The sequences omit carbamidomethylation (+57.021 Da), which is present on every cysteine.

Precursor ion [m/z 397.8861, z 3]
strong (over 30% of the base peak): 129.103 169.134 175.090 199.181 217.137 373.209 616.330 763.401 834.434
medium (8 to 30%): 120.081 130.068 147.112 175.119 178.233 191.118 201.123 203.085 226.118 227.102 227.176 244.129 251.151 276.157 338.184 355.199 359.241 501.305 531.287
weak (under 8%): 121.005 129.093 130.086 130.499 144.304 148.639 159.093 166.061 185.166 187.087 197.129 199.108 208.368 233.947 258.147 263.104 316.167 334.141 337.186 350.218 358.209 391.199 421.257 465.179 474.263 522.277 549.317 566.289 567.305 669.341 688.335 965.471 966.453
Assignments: imm(F) at 120.081; y1-H2O at 129.103; y2-NH3^2 at 130.068; y1-NH3 at 130.086; y1 at 147.112; MA-CO internal at 175.090; PE-CO internal at 199.108; a2 at 199.181; MA internal at 203.085; PE internal at 227.102; b2 at 227.176; DK internal at 244.129; y4^2 at 251.151; y2-H2O at 258.147; FD internal at 263.104; y2 at 276.157; LMA internal at 316.167; AFD internal at 334.141; y3-H2O at 355.199; b3 at 358.209; y3 at 373.209; FDK internal at 391.199; MAFD internal at 465.179; y4 at 501.305; y5 at 616.330; y6 at 763.401; y7 at 834.434; y8 at 965.471
Proposed peptides:
1. LLMAFDKPEK (confidence 99%)
Mods: none
Calculated monoisotopic mass: 1190.6369 Da
Backbone bonds with an ion: 8 of 9
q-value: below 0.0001
Protein: Nesprin-1-like isoform X1 (LOC113497210, A0A7E5VVT2)
Protein positions: 13088-13097
Neutral mass: 1190.636 Da
Order not fixed by the main ion series: none

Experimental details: Organisms in this study: Spodoptera frugiperda and Trichoplusia ni. The enzyme used for digestion was trypsin. Processing: isotope clusters collapsed and converted to charge 1; other peaks left as measured.